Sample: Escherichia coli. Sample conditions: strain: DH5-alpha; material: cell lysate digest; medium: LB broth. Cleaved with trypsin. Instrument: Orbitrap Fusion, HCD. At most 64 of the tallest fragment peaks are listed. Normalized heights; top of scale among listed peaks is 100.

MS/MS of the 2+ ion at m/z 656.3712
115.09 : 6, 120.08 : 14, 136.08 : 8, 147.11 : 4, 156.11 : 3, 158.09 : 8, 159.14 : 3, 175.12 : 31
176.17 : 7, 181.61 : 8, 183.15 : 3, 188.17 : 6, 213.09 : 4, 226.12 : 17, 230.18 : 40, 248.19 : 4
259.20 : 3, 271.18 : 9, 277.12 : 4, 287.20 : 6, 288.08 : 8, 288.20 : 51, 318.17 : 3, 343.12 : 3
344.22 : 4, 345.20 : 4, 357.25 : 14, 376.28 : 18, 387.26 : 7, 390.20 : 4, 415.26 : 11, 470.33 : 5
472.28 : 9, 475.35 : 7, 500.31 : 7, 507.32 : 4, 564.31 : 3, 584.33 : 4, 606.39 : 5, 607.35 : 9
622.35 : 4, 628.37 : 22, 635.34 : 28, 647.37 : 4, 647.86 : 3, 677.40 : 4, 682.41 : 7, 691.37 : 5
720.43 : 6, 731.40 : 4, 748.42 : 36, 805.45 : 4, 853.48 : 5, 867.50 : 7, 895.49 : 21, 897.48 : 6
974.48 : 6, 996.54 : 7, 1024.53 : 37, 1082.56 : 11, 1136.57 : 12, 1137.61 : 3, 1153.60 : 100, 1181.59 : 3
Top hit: (+229.16)-GQGYLFELR (prob. 99%)
Modified residues: a TMT 6/10/11-plex tag on the N-terminus; Formula: C58[13C]4H95N14[15N]O16; Calculated mass: 1310.7186 Da; Mass error: +7.1 ppm; Share of listed intensity explained: 46%; Organism: Escherichia coli; Neutral mass: 1310.728 Da; Order not shown by the fragments: G1-Q2
Peak assignments:
m/z 175.12: y1
m/z 288.20: y2
m/z 564.31: y4
m/z 677.40: y5
m/z 897.48: y7
m/z 415.26: b2
m/z 472.28: b3
m/z 635.34: b4
m/z 748.42: b5
m/z 895.49: b6
m/z 1024.53: b7
m/z 1137.61: b8
m/z 158.09: y1-NH3
m/z 271.18: y2-NH3
m/z 731.40: b5-NH3
m/z 387.26: a2
m/z 720.43: a5
m/z 867.50: a6
m/z 996.54: a7
m/z 647.37: parent-H2O^2
m/z 647.86: parent-NH3^2
m/z 277.12: FE internal
m/z 390.20: LFE internal
m/z 120.08: imm. F
m/z 136.08: imm. Y